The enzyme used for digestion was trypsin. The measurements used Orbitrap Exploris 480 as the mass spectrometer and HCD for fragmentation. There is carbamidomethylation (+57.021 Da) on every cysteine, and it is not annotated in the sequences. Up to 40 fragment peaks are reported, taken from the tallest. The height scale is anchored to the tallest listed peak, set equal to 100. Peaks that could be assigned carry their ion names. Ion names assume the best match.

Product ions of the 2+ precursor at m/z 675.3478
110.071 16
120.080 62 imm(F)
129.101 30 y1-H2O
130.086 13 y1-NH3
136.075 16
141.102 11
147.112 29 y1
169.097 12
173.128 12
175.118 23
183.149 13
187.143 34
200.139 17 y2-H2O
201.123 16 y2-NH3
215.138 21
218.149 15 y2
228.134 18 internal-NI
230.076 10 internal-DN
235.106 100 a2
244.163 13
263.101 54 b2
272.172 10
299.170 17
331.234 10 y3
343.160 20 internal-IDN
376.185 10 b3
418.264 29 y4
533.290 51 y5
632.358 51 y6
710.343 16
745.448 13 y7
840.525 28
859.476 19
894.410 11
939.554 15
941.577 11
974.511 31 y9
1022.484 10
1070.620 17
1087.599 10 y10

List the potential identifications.
DFIDNIVN[Deamidated]SLAK
Certainty: 99%

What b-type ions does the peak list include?
b2 and b3.

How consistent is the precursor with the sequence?
By calculation the m/z is 675.3510, which means an error of -4.7 ppm.